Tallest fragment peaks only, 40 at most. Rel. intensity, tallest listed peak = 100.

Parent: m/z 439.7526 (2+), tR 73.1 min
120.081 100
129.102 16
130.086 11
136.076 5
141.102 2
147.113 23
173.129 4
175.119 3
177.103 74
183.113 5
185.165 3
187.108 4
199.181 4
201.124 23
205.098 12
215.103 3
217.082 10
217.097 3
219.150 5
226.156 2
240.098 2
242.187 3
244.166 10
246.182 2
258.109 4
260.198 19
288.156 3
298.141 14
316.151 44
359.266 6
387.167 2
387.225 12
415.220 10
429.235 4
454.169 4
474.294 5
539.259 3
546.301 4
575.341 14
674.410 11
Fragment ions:
147.113 → y1 +K
260.198 → y2 +I
359.266 → y3 +V
474.294 → y4 +D
575.341 → y5 +T
674.410 → y6 +V
205.098 → b2 +GF
129.102 → y1-H2O
130.086 → y1-NH3
242.187 → y2-H2O
177.103 → a2
173.129 → internal VT-CO
183.113 → internal VT-H2O
187.108 → internal DV-CO
201.124 → internal VT
215.103 → internal DV
217.082 → internal TD
298.141 → internal VTD-H2O
316.151 → internal VTD
415.220 → internal VTDV
429.235 → internal TDVI
120.081 → imm(F)
Proposed sequence: GFVTDVIK
Certainty: 99%
Elemental formula: C41H67N9O12
Matched intensity: 85%
Organism: Fusobacterium nucleatum
Observed mass: 877.491 Da

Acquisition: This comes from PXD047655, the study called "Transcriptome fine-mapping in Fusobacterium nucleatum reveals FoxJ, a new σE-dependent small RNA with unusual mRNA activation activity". Organism: Fusobacterium nucleatum subsp. nucleatum ATCC 23726. Experimental condition: strain: ATCC 23726; material: cells; genome: NZ_CP028109.1. The proteins were cleaved with trypsin. Fragment spectra were generated by HCD and measured on Orbitrap Fusion.